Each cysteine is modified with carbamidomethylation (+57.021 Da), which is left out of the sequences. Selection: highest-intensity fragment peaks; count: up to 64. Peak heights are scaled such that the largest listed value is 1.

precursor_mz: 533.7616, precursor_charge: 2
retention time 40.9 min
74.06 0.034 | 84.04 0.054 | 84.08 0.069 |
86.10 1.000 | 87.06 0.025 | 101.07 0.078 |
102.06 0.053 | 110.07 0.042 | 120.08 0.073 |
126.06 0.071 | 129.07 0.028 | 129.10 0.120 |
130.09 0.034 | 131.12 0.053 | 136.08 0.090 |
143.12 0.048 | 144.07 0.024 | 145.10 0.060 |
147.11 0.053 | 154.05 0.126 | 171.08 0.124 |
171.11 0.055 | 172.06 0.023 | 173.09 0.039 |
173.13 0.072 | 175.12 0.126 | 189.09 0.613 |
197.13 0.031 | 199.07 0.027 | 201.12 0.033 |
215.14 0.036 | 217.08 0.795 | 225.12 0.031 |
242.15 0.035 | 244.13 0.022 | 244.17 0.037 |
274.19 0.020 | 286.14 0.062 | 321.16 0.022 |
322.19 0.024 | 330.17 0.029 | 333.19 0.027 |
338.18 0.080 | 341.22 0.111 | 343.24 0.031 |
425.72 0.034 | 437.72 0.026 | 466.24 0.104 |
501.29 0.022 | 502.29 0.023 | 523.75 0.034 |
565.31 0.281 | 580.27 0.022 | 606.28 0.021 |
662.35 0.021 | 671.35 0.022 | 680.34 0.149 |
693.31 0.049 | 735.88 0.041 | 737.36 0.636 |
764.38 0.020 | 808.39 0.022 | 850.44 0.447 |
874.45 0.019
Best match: SELGDVQYR
Conf.: 99%
Mods: none | Elemental formula: C45H71N13O17 | Share of listed intensity explained: 72% | Cleavages seen: 7 of 8 | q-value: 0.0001 | From protein: High cysteine membrane protein Group 1 (GL50803_0015317, A8BRY1) | Position in protein: 600-608 | Taxon: Giardia intestinalis | Neutral mass: 1065.509 Da
Ion assignments: 84.04: immonium E-H2O; 86.10: immonium L/I; 101.07: immonium Q; 102.06: immonium E; 136.08: immonium Y; 143.12: LG-CO internal; 171.11: LG internal; 175.12: y1; 189.09: a2; 199.07: b2-H2O; 217.08: b2; 286.14: LGD internal; 321.16: y2-NH3; 330.17: b3; 338.18: y2; 425.72: y7^2; 466.24: y3; 565.31: y4; 680.34: y5; 737.36: y6; 850.44: y7

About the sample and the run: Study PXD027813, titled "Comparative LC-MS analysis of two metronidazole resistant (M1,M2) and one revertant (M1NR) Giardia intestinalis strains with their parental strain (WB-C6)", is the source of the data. The biological material was derived from Giardia lamblia ATCC 50803. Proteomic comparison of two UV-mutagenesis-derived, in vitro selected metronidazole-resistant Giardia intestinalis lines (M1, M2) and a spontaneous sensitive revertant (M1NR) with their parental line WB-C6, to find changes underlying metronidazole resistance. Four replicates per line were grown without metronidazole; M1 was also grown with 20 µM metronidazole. The sample: material: trophozoite cells; medium: TYI-S-33; strain: WB-C6; genotype: parental, metronidazole sensitive. Proteins were subjected to digestion with trypsin. The instrument was Q Exactive Plus, and the fragmentation method was HCD.